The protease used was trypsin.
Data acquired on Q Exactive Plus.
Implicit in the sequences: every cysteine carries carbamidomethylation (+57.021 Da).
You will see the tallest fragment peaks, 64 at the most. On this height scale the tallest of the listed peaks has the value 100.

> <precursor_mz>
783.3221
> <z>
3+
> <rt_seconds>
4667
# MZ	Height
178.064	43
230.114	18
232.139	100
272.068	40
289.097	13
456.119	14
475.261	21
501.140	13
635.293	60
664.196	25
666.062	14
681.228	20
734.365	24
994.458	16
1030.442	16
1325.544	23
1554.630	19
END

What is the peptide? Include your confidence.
{"CQDNYLTQDSEEMVCKDGR": "very high"}

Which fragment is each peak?
y(2) at 232.139; y(4) at 475.261; y(5) at 635.293; y(6) at 734.365; y(8) at 994.458; y(11) at 1325.544; y(13) at 1554.630; y(17)^2 at 1030.442; b(2) at 289.097; b(5) at 681.228; b(2)-NH3 at 272.068; b(4)-NH3 at 501.140; b(5)-NH3 at 664.196; internal TQ at 230.114